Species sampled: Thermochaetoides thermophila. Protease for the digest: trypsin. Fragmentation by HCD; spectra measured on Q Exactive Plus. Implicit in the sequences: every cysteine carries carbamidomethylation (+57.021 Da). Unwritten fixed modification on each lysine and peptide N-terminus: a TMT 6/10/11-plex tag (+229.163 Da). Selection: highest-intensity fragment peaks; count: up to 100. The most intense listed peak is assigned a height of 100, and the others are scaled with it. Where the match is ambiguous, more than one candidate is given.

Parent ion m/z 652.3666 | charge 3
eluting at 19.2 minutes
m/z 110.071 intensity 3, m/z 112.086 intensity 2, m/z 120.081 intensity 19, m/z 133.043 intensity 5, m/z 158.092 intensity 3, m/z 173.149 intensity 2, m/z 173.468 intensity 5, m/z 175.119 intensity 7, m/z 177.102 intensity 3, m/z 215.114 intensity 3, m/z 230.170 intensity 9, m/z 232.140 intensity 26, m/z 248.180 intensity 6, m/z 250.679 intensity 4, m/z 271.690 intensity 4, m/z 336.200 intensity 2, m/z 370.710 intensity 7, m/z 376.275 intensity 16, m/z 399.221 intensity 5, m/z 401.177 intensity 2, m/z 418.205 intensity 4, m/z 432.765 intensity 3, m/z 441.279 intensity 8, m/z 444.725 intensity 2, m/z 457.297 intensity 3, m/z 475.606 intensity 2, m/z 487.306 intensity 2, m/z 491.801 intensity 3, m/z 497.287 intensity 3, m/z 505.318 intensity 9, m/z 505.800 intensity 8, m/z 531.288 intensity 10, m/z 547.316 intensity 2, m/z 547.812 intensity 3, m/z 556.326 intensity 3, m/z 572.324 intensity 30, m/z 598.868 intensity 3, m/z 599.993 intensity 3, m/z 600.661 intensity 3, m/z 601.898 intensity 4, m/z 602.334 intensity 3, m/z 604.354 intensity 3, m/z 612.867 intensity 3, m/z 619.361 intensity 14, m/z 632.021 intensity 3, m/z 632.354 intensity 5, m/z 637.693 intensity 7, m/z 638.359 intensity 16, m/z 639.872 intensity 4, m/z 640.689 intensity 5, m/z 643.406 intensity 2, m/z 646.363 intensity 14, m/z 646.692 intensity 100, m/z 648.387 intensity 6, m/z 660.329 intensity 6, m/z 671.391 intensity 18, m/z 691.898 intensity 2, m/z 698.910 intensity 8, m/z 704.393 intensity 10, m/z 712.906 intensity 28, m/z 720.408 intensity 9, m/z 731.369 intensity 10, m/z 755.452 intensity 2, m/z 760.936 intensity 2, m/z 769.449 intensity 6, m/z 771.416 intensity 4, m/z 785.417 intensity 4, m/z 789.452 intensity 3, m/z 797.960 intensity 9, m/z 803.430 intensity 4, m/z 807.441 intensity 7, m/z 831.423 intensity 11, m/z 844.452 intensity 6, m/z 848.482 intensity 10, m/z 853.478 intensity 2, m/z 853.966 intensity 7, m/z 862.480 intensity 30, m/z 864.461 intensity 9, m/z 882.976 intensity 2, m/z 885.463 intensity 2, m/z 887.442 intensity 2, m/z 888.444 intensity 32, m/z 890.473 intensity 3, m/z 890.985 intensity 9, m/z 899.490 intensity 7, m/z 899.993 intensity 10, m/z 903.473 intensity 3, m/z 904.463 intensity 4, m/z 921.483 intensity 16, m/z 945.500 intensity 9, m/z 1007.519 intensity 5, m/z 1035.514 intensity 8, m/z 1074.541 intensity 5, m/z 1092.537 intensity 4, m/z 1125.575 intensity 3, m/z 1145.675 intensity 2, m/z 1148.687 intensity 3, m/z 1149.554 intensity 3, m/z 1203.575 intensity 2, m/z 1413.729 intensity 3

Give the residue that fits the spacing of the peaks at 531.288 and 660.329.
The distance between the peaks is 129.041, which fits the residue mass of glutamate (E), 129.043.

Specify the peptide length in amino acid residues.
The peptide has 15 residues.

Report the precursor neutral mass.
In daltons, 1954.078, from (m/z − 1.00728) × 3.

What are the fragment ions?
y1 (175.12), y2 (232.14), y4 (418.21), y5 (531.29), y6 (660.33), y7 (731.37), y8 (844.45), y9 (945.50), y10 (1074.54), y11 (1203.58), y13 (1413.73), y14++ (785.42), b2++ (271.69), b5++ (441.28), b6++ (505.80), b7++ (556.33), b8++ (612.87), b9++ (648.39), b10++ (712.91), b11++ (769.45), b12++ (797.96), b13++ (862.48), b14++ (890.99), y1-NH3 (158.09), y2-NH3 (215.11), y4-NH3 (401.18), b5-NH3++ (432.77), b6-NH3++ (497.29), b7-H2O++ (547.32), b7-NH3++ (547.81), b8-NH3++ (604.35), b9-NH3++ (639.87), b10-NH3++ (704.39), b11-NH3++ (760.94), b12-NH3++ (789.45), b13-H2O++ (853.48), b13-NH3++ (853.97), precursor-H2O+++ (646.36), precursor-NH3+++ (646.69), imm(R-NH3) (112.09), cleaved tag (230.17)

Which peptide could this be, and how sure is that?
RRPIEETLAEIGEGR
Match confidence: 0.99

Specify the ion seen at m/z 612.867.
The m/z 612.867 peak is b8++, meaning the first 8 residues (RRPIEETL), charge 2+.